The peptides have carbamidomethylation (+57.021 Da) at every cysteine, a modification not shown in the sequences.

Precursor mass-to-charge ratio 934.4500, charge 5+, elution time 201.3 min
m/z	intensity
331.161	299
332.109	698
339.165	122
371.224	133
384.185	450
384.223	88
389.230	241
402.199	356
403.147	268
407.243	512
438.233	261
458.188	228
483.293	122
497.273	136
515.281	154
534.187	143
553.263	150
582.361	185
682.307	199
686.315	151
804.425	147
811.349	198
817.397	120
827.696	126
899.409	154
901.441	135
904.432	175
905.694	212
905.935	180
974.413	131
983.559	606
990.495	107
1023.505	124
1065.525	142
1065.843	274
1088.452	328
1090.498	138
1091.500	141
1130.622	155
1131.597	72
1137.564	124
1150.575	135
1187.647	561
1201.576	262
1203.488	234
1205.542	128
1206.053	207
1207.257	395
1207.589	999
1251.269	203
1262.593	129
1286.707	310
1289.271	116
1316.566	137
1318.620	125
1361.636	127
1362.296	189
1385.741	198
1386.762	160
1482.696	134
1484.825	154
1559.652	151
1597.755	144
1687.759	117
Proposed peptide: TQTAIASEDMPNTLTEAEKLLTQHENIKNEIDNYEEDYQK with an M+1 precursor (confidence 0.85)
Modifications: none | Molecular formula: C198H312N52O76S | Calculated monoisotopic mass: 4666.1868 Da | Backbone bonds with an ion: 19 of 39 | Neutral mass: 4667.214 Da (M+1 peak)
Ion assignments: b3 at 331.161, int SED at 332.109, b4-H2O at 384.185, b4 at 402.199, int ASED at 403.147, y3 at 438.233, b5-H2O at 497.273, b5 at 515.281, y4 at 553.263, y5 at 682.307, y6 at 811.349, b9-H2O at 899.409, y7 at 974.413, y26^3 at 1065.525, y8 at 1088.452, y9 at 1203.488, y19^2 at 1205.542, y19^2 M+1 at 1206.053, y30^3 at 1207.257, y30^3 M+1 at 1207.589, y32^3 at 1289.271, y10 at 1316.566, y21^2 at 1318.620, y24^2 at 1482.696, y12 at 1559.652, y26^2 at 1597.755, y13 at 1687.759

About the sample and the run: The biological source of the sample is Homo sapiens. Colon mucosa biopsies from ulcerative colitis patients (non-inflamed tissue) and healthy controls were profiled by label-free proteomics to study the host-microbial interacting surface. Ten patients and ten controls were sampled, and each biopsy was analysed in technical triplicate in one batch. Digestion protease: trypsin. The peptide ions were fragmented by HCD.